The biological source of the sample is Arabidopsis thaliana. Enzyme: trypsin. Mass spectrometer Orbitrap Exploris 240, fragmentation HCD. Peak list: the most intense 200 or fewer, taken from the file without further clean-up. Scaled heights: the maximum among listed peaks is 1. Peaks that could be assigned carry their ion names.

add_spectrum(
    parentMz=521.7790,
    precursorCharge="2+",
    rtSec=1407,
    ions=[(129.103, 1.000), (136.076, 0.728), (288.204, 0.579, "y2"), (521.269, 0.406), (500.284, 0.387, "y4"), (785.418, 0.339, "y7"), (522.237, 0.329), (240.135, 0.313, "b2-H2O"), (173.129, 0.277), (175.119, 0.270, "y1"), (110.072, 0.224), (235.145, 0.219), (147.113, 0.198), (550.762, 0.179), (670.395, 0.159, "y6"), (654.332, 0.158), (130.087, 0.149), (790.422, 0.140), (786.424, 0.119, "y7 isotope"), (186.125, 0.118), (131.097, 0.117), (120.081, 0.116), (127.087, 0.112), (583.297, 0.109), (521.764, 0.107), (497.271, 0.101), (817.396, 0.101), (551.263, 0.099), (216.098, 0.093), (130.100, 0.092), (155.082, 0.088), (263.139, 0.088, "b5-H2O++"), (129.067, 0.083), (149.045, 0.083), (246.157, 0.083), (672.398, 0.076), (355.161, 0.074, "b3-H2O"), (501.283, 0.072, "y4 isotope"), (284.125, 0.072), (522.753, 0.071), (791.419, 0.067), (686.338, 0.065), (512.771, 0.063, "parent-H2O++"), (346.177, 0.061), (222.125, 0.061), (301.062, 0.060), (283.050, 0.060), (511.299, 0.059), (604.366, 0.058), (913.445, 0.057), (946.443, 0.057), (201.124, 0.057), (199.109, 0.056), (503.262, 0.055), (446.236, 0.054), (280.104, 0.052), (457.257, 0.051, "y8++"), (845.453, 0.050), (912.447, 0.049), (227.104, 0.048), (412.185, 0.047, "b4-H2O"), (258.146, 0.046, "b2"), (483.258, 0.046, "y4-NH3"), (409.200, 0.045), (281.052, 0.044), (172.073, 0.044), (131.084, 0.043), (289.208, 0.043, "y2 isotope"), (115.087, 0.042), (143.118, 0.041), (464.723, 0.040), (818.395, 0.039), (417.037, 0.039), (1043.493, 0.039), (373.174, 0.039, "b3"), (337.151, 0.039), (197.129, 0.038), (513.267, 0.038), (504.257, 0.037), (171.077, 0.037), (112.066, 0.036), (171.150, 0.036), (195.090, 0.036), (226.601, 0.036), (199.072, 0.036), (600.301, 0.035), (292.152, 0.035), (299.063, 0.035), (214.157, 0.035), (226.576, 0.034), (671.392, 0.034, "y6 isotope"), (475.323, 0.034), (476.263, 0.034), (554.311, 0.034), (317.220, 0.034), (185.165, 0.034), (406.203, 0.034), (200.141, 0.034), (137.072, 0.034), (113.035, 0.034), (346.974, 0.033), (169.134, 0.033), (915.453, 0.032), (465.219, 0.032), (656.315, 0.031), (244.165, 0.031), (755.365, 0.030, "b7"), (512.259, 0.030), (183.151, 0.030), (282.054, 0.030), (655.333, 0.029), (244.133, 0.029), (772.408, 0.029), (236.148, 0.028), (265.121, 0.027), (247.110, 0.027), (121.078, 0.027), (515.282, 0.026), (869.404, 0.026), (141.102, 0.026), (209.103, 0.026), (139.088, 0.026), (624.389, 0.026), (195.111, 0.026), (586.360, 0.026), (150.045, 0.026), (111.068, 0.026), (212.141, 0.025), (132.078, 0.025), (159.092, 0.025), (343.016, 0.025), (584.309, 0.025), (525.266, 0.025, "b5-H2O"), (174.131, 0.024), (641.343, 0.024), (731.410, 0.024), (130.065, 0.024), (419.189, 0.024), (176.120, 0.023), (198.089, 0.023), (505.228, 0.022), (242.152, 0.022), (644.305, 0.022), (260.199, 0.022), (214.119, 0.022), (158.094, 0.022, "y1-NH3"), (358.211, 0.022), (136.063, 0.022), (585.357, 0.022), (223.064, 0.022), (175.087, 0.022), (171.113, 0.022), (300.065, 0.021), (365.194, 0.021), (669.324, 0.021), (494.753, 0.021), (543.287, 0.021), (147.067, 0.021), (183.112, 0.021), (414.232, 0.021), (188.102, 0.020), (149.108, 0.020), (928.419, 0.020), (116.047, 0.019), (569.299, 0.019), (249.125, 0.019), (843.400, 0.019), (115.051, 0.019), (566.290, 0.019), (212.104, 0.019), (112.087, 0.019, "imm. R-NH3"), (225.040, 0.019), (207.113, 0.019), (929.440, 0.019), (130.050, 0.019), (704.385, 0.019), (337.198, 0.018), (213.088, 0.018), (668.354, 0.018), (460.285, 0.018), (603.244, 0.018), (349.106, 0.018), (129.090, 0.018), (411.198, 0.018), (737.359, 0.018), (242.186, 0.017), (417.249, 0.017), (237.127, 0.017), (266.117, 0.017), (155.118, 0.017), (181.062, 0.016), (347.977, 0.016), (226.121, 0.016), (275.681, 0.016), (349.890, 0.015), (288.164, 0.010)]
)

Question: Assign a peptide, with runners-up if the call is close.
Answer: EKDGIPDLR
Estimated confidence: very strong

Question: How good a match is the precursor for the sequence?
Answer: By calculation the m/z is 521.7800, which means an error of -1.9 ppm.

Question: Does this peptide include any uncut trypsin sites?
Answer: 1, C-terminal to K2.

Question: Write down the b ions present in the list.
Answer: b2, b3 and b7.